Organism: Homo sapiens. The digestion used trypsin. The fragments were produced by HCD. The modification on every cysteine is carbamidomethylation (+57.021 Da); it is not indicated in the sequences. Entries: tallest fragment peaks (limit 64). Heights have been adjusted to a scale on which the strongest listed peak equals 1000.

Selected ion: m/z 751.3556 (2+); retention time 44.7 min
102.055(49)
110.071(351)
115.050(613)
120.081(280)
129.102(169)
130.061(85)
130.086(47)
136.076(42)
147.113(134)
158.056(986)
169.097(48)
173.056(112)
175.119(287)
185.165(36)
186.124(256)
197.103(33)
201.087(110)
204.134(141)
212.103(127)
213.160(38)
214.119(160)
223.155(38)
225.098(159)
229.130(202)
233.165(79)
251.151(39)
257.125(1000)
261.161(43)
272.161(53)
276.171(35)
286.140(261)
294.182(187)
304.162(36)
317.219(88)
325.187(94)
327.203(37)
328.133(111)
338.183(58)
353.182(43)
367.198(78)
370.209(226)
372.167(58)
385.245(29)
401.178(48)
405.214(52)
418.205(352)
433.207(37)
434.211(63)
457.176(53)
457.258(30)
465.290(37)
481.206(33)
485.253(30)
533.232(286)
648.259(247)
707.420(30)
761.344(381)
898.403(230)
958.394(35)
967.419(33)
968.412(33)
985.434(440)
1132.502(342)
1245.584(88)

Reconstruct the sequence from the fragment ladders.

The precursor sits at m/z 751.3556 with charge 2+, so the neutral mass is 1500.697 Da.

y series, C-terminal end first, starting from the mass of water plus a proton (19.018):
y1 175.119: +156.101 = R
y2 304.162: +129.043 = E
y3 418.205: +114.043 = N
y4 533.232: +115.027 = D
y5 648.259: +115.027 = D
y6 761.344: +113.085 = L/I
y7 898.403: +137.059 = H
y8 985.434: +87.031 = S
y9 1132.502: +147.068 = F
y10 1245.584: +113.082 = L/I
From the last y ion to the whole peptide (MH+): 256.12 = a mass that would fit Q + Q

b ladder, starting at 1.007 for a proton, read from the N-terminus:
b1 158.056: +157.049 = N with the terminal +43.01
b2 257.125: +99.069 = V
b3 370.209: +113.084 = L/I

Calculated mass 1500.696 Da; matched peptide [Carbamyl]-NVLFSHLDDNER. Note that the steps do not separate L from I.

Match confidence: very strong, 99%
Ion assignments: 102.055 -> Imm-E, 110.071 -> Imm-H, 120.081 -> Imm-F, 130.061 -> a1, 158.056 -> b1, 175.119 -> y1, 185.165 -> internal VL-CO, 197.103 -> internal SH-CO, 213.160 -> internal VL, 223.155 -> internal HL-CO, 225.098 -> internal SH, 229.130 -> a2, 233.165 -> internal LF-CO, 251.151 -> internal HL, 257.125 -> b2, 261.161 -> internal LF, 304.162 -> y2, 338.183 -> internal SHL, 353.182 -> b3-NH3, 370.209 -> b3, 372.167 -> y6-H2O^2, 401.178 -> y3-NH3, 418.205 -> y3, 481.206 -> internal HLDD, 485.253 -> internal LFSH, 533.232 -> y4, 648.259 -> y5, 761.344 -> y6, 898.403 -> y7, 967.419 -> y8-H2O, 968.412 -> y8-NH3, 985.434 -> y8, 1132.502 -> y9, 1245.584 -> y10